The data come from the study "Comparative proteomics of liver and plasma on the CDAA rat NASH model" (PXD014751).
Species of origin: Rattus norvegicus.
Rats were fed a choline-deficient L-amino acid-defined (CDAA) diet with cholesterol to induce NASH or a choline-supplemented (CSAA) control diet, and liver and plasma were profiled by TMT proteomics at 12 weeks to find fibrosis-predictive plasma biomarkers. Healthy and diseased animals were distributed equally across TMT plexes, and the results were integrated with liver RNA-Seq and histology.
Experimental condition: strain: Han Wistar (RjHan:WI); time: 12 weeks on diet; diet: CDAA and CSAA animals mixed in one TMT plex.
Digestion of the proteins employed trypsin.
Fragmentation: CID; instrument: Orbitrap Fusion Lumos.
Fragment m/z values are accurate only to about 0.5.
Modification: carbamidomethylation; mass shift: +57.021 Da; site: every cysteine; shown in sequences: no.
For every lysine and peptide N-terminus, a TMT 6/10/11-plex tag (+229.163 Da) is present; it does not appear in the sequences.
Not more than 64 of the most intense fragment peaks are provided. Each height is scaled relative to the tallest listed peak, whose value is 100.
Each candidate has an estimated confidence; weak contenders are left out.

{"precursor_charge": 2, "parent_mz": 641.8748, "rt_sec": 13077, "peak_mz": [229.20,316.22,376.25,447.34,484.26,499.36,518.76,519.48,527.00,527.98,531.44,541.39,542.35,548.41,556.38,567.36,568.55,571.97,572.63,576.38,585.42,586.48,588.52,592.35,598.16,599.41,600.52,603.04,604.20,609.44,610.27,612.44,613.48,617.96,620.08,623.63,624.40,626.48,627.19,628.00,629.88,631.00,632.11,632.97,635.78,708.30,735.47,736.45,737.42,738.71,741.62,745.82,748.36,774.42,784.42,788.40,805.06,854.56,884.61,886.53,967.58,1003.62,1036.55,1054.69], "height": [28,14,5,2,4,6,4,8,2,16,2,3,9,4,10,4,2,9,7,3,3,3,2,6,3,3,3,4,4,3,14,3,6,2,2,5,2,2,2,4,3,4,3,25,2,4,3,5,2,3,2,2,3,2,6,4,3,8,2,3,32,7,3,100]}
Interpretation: VGLPEEISPL
Chance of being right: 65%
Other candidates: none in contention
Precursor neutral mass: 1281.735 Da
Fragment matches: y2 229.20; y3 316.22; b3 499.36; p-H2O 2+ 632.97; y7 784.42; b6 854.56; b7 967.58; b8-H2O 1036.55; b8 1054.69